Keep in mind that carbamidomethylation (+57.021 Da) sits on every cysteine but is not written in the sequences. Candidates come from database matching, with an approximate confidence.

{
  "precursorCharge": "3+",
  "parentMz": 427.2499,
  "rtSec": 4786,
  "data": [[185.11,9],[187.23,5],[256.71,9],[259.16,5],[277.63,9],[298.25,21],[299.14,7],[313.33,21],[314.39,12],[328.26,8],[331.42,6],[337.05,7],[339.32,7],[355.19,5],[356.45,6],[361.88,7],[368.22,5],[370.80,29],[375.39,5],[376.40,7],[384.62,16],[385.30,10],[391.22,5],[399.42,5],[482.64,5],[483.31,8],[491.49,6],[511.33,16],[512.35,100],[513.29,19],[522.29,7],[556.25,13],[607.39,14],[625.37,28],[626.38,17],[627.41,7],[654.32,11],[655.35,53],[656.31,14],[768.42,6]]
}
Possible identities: {"MR(+10.01)EEVITLIR(+10.01)": "99%"}
Modified residues: a heavy SILAC label on R2 and a heavy SILAC label on R10 | Chemical formula: C42[13C]12H98N8[15N]8O16S | Theoretical neutral mass: 1278.7233 Da | Precursor error: +3.6 ppm | Intensity explained: 60% | Protein: Ras GTPase-activating-like protein IQGAP1 (IQGAP1, P46940) | Neutral mass: 1278.728 Da
Annotation:
y4 512.35
b5 655.35
y5 625.37
y2 298.25
y5^2+ 313.33
y4 isotope 513.29
b6^2+ 384.62
b5 isotope 656.31
y5-H2O 607.39
b4 556.25
y4^2+ 256.71
y1 185.11
b5^2+ 328.26
b6 768.42

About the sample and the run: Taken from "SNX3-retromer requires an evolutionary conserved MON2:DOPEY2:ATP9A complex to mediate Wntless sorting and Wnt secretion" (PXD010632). Source organism: Homo sapiens. Recorded for this sample: strain: RPE-1; material: cell lysate; extract: GFP nanotrap immunoprecipitation; silac channels: GFP (light), GFP-SNX3 (medium), GFP-SNX12 (heavy). The enzyme used for digestion was trypsin. Acquisition details: instrument LTQ Orbitrap Velos, fragmentation CID. Fragment m/z values are accurate only to about 0.5.